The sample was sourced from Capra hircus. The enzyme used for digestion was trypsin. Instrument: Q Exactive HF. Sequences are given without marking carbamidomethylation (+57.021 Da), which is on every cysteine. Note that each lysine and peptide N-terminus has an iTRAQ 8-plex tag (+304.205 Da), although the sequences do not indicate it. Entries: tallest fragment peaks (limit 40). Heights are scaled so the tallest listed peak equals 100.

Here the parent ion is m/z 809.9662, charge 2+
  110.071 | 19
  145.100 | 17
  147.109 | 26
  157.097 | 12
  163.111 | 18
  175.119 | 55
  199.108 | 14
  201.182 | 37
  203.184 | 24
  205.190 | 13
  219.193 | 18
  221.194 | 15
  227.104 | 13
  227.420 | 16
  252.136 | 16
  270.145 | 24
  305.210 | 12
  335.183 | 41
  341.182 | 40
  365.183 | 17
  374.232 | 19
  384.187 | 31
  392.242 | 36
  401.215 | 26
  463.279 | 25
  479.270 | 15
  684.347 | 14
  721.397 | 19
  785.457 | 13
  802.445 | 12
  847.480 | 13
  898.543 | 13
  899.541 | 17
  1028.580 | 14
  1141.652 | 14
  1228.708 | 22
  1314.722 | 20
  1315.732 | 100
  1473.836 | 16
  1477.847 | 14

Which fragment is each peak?
y1 +R at 175.12 | y3 +PE at 401.22 | y7 at 785.46 | y8 +L at 898.54 | b1 +S at 392.24 | b2 +S at 479.27 | b4 +LE at 721.40 | y3-NH3 at 384.19 | cleaved tag at 305.21

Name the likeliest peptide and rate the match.
SSLELATLVPER, probability 99%

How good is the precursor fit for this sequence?
The m/z should be 809.9695 in theory, so the error is -4.1 ppm.

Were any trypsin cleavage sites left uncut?
No, none.